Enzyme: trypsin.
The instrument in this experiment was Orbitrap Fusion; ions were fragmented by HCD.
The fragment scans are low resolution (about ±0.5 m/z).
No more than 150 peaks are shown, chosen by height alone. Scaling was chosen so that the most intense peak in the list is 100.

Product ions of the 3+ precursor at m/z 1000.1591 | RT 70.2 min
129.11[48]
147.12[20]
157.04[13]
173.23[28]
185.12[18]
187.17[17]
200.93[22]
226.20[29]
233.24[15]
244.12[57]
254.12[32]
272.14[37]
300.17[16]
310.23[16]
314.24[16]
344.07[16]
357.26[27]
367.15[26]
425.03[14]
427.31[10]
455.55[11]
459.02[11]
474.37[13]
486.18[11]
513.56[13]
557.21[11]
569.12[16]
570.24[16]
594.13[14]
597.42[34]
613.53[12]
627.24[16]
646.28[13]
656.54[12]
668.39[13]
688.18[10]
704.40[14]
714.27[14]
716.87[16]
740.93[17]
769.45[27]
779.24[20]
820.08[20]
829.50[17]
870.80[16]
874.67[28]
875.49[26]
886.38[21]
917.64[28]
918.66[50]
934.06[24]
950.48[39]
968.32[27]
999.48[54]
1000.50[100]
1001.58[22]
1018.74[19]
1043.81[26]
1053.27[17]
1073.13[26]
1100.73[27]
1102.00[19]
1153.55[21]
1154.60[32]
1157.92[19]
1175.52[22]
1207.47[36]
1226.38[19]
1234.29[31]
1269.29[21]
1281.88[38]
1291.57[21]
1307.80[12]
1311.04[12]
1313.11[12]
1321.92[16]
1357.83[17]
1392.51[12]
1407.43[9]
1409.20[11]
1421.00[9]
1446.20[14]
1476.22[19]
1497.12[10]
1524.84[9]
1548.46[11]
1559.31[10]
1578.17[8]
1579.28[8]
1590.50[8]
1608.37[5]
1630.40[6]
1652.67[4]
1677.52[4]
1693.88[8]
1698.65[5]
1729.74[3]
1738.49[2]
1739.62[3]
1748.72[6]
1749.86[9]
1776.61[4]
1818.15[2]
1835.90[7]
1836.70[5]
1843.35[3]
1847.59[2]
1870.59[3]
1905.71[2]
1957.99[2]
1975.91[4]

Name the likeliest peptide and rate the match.
LASLFGMDQTVSGPGNESFQYTAPKQPK
Confidence: 0.98

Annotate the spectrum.
147.12 y1, 244.12 y2, 597.42 y5, 668.39 y6, 769.45 y7, 1207.47 y10, 1748.72 y16, 874.67 y16²⁺, 1835.90 y17, 918.66 y17²⁺, 968.32 y18²⁺, 1018.74 y19²⁺, 1234.29 y23²⁺, 1307.80 y24²⁺, 185.12 b2, 272.14 b3, 129.11 y1-H2O, 226.20 y2-H2O, 254.12 b3-H2O, 157.04 a2, 1836.70 y17 13C

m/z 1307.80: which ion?
The peak at m/z 1307.80 is y24²⁺: the last 24 residues (FGMDQTVSGPGNESFQYTAPKQPK), charge 2+.

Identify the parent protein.
peptidylprolyl isomerase (fkbp15.L, A0A8J0THH7), residues 20 to 47.